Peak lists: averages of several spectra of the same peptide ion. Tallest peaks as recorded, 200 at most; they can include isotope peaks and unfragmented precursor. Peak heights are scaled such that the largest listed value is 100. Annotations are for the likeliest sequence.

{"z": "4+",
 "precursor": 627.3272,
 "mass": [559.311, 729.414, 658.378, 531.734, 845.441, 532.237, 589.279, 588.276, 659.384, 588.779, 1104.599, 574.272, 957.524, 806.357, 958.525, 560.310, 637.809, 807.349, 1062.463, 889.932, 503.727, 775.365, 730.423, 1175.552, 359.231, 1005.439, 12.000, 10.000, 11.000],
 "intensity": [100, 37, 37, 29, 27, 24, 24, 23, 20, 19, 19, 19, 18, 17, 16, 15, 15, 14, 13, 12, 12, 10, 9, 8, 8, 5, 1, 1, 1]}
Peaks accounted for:
- 359.231: y(3) +LAR
- 559.311: y(5) +AE
- 658.378: y(6) +V
- 729.414: y(7) +A
- 957.524: y(9) +LD
- 1104.599: y(10) +F
- 806.357: b(7)
- 1005.439: b(9) +AQ
- 1062.463: b(10) +G
- 531.734: b(10)^2
- 1175.552: b(11) +L
- 588.276: b(11)^2
- 637.809: b(12)^2 +V
- 775.365: b(14)^2 +QF
- 532.237: b(10)^2 13C
- 560.310: y(5) 13C
- 588.779: b(11)^2 13C
- 589.279: b(11)^2 13C2
- 659.384: y(6) 13C
- 730.423: y(7) 13C
- 807.349: b(7) 13C
- 958.525: y(9) 13C
Candidate sequences:
1) LHHTMADAQGLVQFLDAVAELAR: 99%
Mods: none
Elemental formula: C110H176N32O33S
Calculated monoisotopic mass: 2505.2798 Da
Cleavages seen: 11 of 22

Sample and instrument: The sample material stems from Zea mays. The data were collected using CID fragmentation.